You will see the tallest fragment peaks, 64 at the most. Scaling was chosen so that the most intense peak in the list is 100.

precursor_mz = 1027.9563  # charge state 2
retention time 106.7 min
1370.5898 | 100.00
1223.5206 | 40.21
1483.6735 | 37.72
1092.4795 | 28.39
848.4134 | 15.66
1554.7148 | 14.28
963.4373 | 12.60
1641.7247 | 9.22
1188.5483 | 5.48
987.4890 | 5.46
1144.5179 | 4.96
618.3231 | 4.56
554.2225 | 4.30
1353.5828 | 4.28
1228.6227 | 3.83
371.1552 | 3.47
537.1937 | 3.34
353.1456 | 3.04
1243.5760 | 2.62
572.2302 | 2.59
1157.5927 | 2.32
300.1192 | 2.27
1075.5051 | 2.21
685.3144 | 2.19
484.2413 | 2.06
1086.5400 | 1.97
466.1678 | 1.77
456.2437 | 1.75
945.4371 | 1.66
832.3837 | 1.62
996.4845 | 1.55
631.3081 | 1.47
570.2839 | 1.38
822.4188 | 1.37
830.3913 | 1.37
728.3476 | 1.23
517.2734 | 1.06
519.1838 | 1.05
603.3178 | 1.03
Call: SNPDSAIFMEDTETEVNR (0.99)
Mods: none
Chemical formula: C84H131N23O35S
Monoisotopic mass: 2053.8899 Da
Precursor error: +4.0 ppm
Share of listed intensity explained: 81%
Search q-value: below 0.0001
Stretches of unproven order: S1-D4, M9-E10, T12-E13, E15-R18
Peak identities:
- 517.2734: y4
- 618.3231: y5
- 848.4134: y7
- 1223.5206: y10
- 1370.5898: y11
- 1483.6735: y12
- 1554.7148: y13
- 1641.7247: y14
- 572.2302: b6
- 685.3144: b7
- 832.3837: b8
- 1092.4795: b10
- 830.3913: y7-H2O
- 945.4371: y8-H2O
- 554.2225: b6-H2O
- 300.1192: internal PDS
- 371.1552: internal PDSA
- 484.2413: internal PDSAI
- 631.3081: internal PDSAIF

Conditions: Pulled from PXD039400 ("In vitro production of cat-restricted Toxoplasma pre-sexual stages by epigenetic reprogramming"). Species listed for the study: Homo sapiens and Toxoplasma gondii RH. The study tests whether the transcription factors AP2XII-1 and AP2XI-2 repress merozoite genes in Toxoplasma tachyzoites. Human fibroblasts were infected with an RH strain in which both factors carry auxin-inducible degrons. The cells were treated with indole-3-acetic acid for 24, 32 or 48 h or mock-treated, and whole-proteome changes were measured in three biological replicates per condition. Experimental condition: strain: RH AP2XII-1 mAID / AP2XI-2 mAID; material: infected human foreskin fibroblast cells; genotype: AP2XII-1 and AP2XI-2 conditional double knockdown (auxin-inducible degron); treatment: indole-3-acetic acid (AP2 depletion); time: 48 h; medium: DMEM with 10% fetal bovine serum. Digestion of the proteins employed trypsin. For these measurements the instrument was Q Exactive HF.